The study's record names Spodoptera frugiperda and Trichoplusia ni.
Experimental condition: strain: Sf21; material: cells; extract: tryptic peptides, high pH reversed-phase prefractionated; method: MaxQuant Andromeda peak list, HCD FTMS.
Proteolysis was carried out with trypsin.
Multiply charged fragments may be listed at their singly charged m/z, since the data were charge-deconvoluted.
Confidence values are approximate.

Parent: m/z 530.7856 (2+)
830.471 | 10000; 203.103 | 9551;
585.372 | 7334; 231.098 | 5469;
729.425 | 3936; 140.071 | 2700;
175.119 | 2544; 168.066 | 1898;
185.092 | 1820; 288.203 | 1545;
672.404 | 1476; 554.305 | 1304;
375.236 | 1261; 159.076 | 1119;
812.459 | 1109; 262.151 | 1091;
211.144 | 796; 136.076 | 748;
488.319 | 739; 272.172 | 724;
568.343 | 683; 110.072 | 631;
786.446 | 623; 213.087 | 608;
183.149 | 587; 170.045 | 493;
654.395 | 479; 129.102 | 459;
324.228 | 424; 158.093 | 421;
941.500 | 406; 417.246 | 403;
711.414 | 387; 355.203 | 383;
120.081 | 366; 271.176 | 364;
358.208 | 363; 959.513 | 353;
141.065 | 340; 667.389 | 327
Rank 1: TETGSPLLSR [99%]
Chemical formula: C44H77N13O17
Error: +0.6 ppm
Explained intensity: 80%
Backbone bonds with an ion: 9 of 9
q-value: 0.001
Ions assigned: {"141.065": "internal TG-H2O", "158.093": "y1-NH3", "159.076": "internal TG", "175.119": "y1", "183.149": "internal PL-CO", "185.092": "internal SP", "203.103": "a2", "211.144": "internal PL", "213.087": "b2-H2O", "231.098": "b2", "262.151": "y2", "324.228": "internal PLL", "358.208": "y3-NH3", "375.236": "y3", "488.319": "y4", "568.343": "y5-NH3", "585.372": "y5", "654.395": "y6-H2O", "672.404": "y6", "711.414": "y7-H2O", "729.425": "y7", "812.459": "y8-H2O", "830.471": "y8", "941.500": "y9-H2O", "959.513": "y9"}